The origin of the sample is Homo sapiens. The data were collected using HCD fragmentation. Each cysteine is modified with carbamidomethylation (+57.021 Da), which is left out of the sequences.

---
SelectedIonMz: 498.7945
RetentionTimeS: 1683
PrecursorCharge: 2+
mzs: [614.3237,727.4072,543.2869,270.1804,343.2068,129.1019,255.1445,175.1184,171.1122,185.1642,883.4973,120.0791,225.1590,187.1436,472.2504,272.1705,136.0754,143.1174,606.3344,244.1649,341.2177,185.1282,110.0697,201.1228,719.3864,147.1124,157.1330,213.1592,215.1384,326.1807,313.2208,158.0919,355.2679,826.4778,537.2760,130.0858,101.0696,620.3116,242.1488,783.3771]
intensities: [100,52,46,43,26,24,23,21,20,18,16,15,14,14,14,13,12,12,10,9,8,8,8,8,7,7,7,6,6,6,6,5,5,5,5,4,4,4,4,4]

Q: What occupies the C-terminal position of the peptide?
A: R, that is, arginine.

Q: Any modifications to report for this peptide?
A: No reportable modification.

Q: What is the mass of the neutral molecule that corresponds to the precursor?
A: In daltons, 995.574, from (m/z − 1.00728) × 2.

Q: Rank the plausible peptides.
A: LGVIAAEAPR, 0.99

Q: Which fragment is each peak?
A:
- 175.1184: y(1)
- 272.1705: y(2)
- 343.2068: y(3)
- 472.2504: y(4)
- 543.2869: y(5)
- 614.3237: y(6)
- 727.4072: y(7)
- 826.4778: y(8)
- 883.4973: y(9)
- 171.1122: b(2)
- 270.1804: b(3)
- 158.0919: y(1)-NH3
- 255.1445: y(2)-NH3
- 326.1807: y(3)-NH3
- 143.1174: a(2)
- 157.1330: int. IA-CO
- 185.1282: int. IA
- 185.1642: int. VI-CO
- 213.1592: int. VI
- 341.2177: int. GVIA

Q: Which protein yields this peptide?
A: Tripartite motif-containing protein 72 (TRIM72, Q6ZMU5), residues 359 to 368.

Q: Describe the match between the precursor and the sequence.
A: A theoretical m/z of 498.7955 puts the error at -1.9 ppm.